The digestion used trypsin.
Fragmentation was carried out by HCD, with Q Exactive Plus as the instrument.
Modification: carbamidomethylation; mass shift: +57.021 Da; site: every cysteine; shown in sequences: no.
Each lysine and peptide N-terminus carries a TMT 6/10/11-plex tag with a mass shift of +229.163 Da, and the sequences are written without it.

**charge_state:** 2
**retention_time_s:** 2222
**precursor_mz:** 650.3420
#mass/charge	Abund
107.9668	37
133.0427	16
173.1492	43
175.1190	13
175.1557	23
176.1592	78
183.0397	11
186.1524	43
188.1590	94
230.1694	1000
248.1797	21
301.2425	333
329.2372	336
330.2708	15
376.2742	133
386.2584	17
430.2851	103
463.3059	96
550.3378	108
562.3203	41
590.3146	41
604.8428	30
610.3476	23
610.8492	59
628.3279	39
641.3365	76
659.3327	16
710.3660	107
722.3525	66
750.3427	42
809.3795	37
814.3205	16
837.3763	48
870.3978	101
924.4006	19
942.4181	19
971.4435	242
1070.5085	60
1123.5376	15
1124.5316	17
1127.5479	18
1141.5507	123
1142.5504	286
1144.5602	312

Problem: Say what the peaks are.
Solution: y1 +K 376.2742, y2 +S 463.3059, y3 +S 550.3378, y4 +C 710.3660, y5 +C 870.3978, y6 +T 971.4435, b1 +V 329.2372, b2 +T 430.2851, b3 +C 590.3146, b4 +C 750.3427, b5 +S 837.3763, b6 +S 924.4006, a1 301.2425, a3 562.3203, a4 722.3525, a5 809.3795, parent-H2O++ 641.3365, imm(C(cam)) 133.0427, whole tag 230.1694

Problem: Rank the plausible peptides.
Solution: VTCCSSK (99%)

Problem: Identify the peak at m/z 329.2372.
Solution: m/z 329.2372: b1, the first residue (V), charge 1+.

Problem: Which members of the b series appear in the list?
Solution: b1, b2, b3, b4, b5 and b6.

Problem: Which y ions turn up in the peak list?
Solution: y1, y2, y3, y4, y5 and y6.